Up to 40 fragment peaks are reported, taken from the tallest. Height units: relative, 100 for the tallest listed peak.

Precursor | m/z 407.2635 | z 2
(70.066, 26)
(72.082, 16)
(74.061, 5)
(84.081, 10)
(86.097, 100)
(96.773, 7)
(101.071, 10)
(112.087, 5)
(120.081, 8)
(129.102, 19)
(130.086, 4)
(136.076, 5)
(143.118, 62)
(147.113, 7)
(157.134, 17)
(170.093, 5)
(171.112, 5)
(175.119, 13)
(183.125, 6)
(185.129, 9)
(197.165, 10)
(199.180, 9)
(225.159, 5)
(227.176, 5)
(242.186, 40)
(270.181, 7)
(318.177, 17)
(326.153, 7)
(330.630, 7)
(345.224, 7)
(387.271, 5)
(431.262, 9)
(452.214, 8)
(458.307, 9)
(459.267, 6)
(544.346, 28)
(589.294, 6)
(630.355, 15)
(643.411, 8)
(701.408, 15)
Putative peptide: (cam)-LVLIGNK [0.85]
Chemical formula: C37H68N10O10 | Share of listed intensity explained: 62% | Order not fixed by the main ion series: G5-N6
Fragment annotation: immonium V 72.082, immonium K-17 84.081, immonium L/I 86.097, y1-18 129.102, y1-17 130.086, a1 143.118, y1 147.113, b1 171.112, int(LI-28) 199.180, int(LI) 227.176, a2 242.186, b2 270.181, y3 318.177, y4 431.262, y5 544.346, y6 643.411

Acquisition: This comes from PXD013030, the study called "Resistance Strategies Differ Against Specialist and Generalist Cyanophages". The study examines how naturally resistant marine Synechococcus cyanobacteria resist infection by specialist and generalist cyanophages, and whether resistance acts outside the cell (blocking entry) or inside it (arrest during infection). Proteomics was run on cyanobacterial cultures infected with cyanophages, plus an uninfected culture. The sample: organism: Synechococcus; treatment: cyanophage infection. The proteins were cleaved with trypsin. Instrument and fragmentation method: Q Exactive, HCD.